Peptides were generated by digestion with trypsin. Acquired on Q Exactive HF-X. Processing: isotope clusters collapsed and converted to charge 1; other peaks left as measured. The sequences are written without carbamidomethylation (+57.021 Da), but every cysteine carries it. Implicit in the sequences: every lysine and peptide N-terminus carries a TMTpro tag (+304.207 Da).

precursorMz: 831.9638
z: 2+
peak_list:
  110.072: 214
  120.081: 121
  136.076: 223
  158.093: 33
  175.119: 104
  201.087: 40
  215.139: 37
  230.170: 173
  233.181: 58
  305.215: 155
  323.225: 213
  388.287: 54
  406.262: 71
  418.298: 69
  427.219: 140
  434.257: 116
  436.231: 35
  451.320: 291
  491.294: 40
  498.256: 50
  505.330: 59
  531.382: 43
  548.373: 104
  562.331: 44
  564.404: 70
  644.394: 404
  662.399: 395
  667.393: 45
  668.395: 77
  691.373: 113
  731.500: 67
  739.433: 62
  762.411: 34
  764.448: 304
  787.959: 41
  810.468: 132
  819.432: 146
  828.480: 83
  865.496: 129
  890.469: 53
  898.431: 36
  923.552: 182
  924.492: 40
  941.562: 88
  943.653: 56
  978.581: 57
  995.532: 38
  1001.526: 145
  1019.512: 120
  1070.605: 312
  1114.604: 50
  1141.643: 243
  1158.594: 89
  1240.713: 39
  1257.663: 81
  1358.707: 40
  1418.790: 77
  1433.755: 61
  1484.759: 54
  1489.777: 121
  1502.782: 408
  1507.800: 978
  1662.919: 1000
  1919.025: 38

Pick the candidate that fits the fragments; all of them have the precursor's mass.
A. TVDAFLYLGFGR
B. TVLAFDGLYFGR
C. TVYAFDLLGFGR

Candidate C.

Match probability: 99%
Labelled peaks:
ion	m/z
F immonium	120.081
Y immonium	136.076
y1-NH3	158.093
y1	175.119
whole tag	305.215
b1	406.262
y4	436.231
b2	505.330
y6	662.399
b3	668.395
b4	739.433
y8	924.492
y9	995.532
b6	1001.526
b7	1114.604
y10	1158.594
y11	1257.663
p	1662.919